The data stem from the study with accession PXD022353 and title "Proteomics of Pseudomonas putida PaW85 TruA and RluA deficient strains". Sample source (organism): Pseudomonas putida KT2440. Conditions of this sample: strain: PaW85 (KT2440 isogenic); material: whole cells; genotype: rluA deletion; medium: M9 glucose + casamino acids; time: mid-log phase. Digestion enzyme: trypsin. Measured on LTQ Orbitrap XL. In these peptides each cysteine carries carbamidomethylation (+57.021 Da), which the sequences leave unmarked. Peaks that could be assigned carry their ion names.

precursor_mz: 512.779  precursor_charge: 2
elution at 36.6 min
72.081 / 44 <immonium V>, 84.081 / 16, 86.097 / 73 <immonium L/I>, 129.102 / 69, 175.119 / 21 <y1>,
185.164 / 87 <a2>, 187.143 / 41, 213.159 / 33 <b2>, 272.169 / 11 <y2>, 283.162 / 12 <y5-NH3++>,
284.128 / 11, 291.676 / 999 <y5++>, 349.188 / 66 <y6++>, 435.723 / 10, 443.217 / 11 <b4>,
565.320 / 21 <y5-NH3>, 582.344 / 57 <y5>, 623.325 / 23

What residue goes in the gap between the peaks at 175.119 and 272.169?
The observed gap, 97.050, agrees with the residue mass of proline (P), 97.053.

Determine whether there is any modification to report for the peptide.
No, there is none to report.

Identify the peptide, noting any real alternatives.
- LVDDPGRPR: 0.98

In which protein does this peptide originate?
Ribosomal RNA large subunit methyltransferase M (rlmM, Q88L23), residues 134 to 142.

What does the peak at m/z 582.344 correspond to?
m/z 582.344 is y5: the last 5 residues (PGRPR), charge 1+.